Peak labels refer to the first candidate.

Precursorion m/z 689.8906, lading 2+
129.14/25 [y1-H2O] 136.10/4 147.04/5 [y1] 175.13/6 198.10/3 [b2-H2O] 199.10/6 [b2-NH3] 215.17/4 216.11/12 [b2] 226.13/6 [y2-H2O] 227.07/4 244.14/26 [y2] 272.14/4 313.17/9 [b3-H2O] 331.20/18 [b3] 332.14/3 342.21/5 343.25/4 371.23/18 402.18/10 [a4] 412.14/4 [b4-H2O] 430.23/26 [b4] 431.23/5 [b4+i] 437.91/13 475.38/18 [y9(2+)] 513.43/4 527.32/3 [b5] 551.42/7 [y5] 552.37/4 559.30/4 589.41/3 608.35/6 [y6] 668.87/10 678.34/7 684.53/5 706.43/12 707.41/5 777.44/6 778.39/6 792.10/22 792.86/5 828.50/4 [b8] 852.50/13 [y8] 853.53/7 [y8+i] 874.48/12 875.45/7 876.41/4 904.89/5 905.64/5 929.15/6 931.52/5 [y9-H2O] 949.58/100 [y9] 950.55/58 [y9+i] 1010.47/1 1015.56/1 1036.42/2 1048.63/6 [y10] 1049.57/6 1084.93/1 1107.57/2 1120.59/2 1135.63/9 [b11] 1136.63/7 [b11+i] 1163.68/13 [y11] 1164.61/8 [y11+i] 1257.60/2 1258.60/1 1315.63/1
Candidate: SKDVPPFGPPIPK (99%)
Modifications: none | Chemical formula: C66H103N15O17 | Theoretical neutral mass: 1377.7656 Da | Matched intensity: 66% | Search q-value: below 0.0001 | Taxon: Mus musculus

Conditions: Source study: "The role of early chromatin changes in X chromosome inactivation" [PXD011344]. Sampled organism(s): Mus musculus. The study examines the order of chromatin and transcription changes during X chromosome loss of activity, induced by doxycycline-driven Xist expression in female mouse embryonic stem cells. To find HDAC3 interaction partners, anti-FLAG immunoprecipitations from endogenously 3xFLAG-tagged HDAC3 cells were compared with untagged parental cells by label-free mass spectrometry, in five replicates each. Sample conditions: strain: TX1072 female embryonic stem cell line or derived clone; material: embryonic stem cell nuclear extract; extract: anti-FLAG immunoprecipitation, on-bead digest. The peptides come from proteins digested with trypsin. How were the spectra acquired? On Orbitrap Fusion, using HCD. Low-resolution MS/MS; allow 0.5 m/z on fragment masses.